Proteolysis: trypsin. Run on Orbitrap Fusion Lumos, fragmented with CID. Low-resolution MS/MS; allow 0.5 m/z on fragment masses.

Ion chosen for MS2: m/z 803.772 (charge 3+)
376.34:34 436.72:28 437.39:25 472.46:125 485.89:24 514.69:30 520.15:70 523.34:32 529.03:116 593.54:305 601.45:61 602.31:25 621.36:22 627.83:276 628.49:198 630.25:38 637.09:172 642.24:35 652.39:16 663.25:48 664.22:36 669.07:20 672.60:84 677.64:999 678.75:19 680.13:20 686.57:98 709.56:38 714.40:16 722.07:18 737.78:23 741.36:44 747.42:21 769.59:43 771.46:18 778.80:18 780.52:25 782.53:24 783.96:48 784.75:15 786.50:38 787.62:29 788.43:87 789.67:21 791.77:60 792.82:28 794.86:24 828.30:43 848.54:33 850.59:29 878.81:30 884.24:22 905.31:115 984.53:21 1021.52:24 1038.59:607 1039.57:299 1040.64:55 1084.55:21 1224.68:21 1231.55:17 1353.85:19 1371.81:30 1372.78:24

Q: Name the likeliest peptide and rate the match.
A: [TMT6plex]-YLDHNALESVPLNLPESLR 99%

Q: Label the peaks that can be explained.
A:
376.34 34 none
436.72 28 b5++
437.39 25 none
472.46 125 b6++
485.89 24 none
514.69 30 none
520.15 70 none
523.34 32 none
529.03 116 b7++
593.54 305 b8++ or a3
601.45 61 y5
602.31 25 y5 isotope
621.36 22 b3
627.83 276 b9-H2O++
628.49 198 none
630.25 38 none
637.09 172 b9++
642.24 35 none
652.39 16 none
663.25 48 none
664.22 36 none
669.07 20 none
672.60 84 none
677.64 999 y12++
678.75 19 none
680.13 20 none
686.57 98 b10++
709.56 38 none
714.40 16 y6
722.07 18 none
737.78 23 none
741.36 44 none
747.42 21 none
769.59 43 y14++
771.46 18 none
778.80 18 none
780.52 25 none
782.53 24 none
783.96 48 none
784.75 15 none
786.50 38 none
787.62 29 none
788.43 87 none
789.67 21 none
791.77 60 none
792.82 28 none
794.86 24 none
828.30 43 none
848.54 33 b13++
850.59 29 none
878.81 30 none
884.24 22 none
905.31 115 b14++
984.53 21 none
1021.52 24 none
1038.59 607 y9
1039.57 299 none
1040.64 55 none
1084.55 21 none
1224.68 21 y11
1231.55 17 none
1353.85 19 none
1371.81 30 b10
1372.78 24 b10 isotope

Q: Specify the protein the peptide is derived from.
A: Mimecan (OGN, P20774), residues 219 to 237.